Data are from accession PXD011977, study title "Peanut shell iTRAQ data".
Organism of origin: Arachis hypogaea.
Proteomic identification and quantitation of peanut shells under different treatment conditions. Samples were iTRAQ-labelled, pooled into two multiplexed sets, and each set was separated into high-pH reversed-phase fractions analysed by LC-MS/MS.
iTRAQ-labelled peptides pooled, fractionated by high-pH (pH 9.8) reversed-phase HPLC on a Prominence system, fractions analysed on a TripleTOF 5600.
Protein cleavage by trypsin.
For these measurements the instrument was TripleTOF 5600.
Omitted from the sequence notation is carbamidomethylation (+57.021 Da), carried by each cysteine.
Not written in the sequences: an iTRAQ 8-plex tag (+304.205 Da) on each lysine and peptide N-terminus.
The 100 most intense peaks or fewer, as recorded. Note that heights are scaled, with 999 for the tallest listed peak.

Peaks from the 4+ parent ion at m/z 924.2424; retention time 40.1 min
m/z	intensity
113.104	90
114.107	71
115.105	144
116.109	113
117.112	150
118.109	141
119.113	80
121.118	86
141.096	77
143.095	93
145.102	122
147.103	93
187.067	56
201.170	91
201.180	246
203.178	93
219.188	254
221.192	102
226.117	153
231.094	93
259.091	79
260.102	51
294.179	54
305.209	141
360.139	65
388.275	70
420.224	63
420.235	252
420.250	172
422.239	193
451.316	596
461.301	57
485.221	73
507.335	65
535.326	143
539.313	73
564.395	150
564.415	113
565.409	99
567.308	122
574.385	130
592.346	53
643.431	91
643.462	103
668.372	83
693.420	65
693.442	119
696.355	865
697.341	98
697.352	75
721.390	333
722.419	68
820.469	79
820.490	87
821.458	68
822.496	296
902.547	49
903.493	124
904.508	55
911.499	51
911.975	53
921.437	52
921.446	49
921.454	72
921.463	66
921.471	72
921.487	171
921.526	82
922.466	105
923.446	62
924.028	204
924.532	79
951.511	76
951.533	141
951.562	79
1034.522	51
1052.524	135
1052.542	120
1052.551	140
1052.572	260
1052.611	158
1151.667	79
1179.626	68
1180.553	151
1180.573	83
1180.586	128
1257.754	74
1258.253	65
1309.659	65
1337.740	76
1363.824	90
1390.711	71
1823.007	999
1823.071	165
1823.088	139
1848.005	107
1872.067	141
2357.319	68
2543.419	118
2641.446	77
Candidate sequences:
- DFEPQMQPLKPPVQLGEVTEEELK [0.99]
Mods: only the fixed ones | Mass error: -18.9 ppm | Intensity explained: 51% | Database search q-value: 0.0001 | Residues whose order the peaks leave open: P4-Q5, P8-L9, P11-L15, G16-E17
Interpreted peaks: tag reporter = 113.104, tag reporter = 114.107, tag reporter = 115.105, tag reporter = 116.109, tag reporter = 117.112, tag reporter = 118.109, tag reporter = 119.113, tag reporter = 121.118, internal PPV = 294.179, internal TEE = 360.139, b1 = 420.235, internal PPVQ = 422.239, y1 = 451.316, internal PQMQ = 485.221, internal PPVQL = 535.326, a2 = 539.313, y2 = 564.395, b2 = 567.308, internal PPVQLG = 592.346, y3 = 693.442, b3 = 696.355, b3+i = 697.352, y4 = 822.496, b10-NH3^2 = 903.493, b5 = 921.463, y5 = 951.533, b6 = 1052.524, y6 = 1052.572, y7 = 1151.667, b7 = 1180.553, y17^2 = 1257.754, y17^2+i = 1258.253, b9 = 1390.711, b10 = 1823.007, y14 = 1872.067, b15 = 2357.319, b17 = 2543.419